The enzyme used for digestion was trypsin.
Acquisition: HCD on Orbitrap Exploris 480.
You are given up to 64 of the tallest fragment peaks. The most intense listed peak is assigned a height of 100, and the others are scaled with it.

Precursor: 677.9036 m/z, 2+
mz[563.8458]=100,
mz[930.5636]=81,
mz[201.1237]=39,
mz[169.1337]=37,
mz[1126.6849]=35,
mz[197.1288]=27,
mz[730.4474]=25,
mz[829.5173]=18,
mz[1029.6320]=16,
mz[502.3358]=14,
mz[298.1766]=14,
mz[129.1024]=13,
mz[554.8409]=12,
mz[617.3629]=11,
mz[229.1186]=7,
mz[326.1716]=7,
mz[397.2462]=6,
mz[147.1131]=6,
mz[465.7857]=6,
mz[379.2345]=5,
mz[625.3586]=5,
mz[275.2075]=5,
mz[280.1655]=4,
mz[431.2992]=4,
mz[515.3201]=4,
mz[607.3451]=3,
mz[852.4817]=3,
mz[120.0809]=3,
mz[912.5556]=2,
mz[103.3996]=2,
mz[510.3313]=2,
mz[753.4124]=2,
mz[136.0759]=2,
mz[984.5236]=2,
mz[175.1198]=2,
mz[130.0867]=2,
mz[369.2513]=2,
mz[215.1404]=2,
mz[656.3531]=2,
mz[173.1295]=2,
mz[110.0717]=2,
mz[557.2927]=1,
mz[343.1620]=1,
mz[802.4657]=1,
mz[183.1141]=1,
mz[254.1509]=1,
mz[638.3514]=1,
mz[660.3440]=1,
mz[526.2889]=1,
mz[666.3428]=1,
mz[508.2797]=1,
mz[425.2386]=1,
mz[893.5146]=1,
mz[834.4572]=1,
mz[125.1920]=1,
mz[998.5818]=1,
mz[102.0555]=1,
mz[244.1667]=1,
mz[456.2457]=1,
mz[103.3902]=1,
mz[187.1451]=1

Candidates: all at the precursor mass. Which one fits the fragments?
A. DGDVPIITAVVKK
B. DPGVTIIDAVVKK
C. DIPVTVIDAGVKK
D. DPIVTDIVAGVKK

(C)

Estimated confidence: 99%
Annotated peaks:
mz,ion
129.1024,y1-H2O
130.0867,y1-NH3
147.1131,y1
169.1337,internal PV-CO
197.1288,internal PV
201.1237,a2
229.1186,b2
275.2075,y2
298.1766,a3
326.1716,b3
343.1620,internal DAGV
397.2462,a4
425.2386,b4
431.2992,y4
465.7857,y9^2
502.3358,y5
508.2797,b5-H2O
510.3313,internal PVTVI
515.3201,y10^2
526.2889,b5
554.8409,y11-H2O^2
563.8458,y11^2
607.3451,b6-H2O
617.3629,y6
625.3586,b6
730.4474,y7
829.5173,y8
912.5556,y9-H2O
930.5636,y9
1029.6320,y10
1126.6849,y11